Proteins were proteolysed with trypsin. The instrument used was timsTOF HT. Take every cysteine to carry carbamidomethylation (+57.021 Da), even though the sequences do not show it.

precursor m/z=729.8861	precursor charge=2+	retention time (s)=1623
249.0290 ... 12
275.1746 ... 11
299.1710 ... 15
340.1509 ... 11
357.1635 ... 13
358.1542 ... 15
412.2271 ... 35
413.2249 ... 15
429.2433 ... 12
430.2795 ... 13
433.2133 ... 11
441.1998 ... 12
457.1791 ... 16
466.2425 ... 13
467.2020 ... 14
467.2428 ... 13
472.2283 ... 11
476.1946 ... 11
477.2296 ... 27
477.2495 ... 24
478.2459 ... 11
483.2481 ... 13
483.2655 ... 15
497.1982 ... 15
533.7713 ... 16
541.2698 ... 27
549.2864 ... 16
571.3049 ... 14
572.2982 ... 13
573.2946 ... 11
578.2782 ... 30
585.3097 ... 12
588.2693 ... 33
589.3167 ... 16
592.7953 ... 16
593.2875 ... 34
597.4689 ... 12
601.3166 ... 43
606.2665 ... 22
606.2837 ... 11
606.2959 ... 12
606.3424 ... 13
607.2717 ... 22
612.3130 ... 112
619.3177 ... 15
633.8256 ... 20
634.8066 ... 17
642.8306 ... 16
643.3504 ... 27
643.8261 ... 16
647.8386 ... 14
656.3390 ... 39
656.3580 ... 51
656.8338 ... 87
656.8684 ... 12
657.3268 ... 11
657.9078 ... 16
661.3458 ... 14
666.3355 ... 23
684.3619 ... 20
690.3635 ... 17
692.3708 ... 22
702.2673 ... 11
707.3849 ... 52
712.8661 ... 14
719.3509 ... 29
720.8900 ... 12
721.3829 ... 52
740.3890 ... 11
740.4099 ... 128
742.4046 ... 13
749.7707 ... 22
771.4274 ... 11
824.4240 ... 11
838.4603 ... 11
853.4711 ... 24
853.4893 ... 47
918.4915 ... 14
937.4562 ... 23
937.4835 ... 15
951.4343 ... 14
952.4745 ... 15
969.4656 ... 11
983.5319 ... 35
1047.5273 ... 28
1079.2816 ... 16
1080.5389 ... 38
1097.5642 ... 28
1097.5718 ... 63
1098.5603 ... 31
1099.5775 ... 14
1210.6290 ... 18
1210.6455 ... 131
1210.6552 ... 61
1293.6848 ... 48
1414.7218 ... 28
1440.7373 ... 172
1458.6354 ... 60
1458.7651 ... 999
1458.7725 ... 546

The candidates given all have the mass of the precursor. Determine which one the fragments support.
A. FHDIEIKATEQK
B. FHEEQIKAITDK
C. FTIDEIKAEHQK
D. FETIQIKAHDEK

Selected: C, FTIDEIKAEHQK.

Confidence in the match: 0.99
Interpreted peaks: 275.1746 (y2), 412.2271 (y3), 466.2425 (internal KAEH), 477.2296 (b4), 483.2481 (y8-NH3^2), 541.2698 (y4), 549.2864 (y9^2), 588.2693 (b5-H2O), 592.7953 (b10^2), 606.2837 (b5), 612.3130 (y5), 647.8386 (y11-NH3^2), 656.3580 (y11^2), 656.8338 (b11^2), 719.3509 (b6), 720.8900 (precursor-H2O^2), 721.3829 (precursor-NH3^2), 740.4099 (y6), 853.4893 (y7), 918.4915 (b8), 1047.5273 (b9), 1080.5389 (y9-NH3), 1097.5642 (y9), 1098.5603 (y9 isotope), 1210.6455 (y10), 1293.6848 (y11-H2O), 1458.7651 (precursor)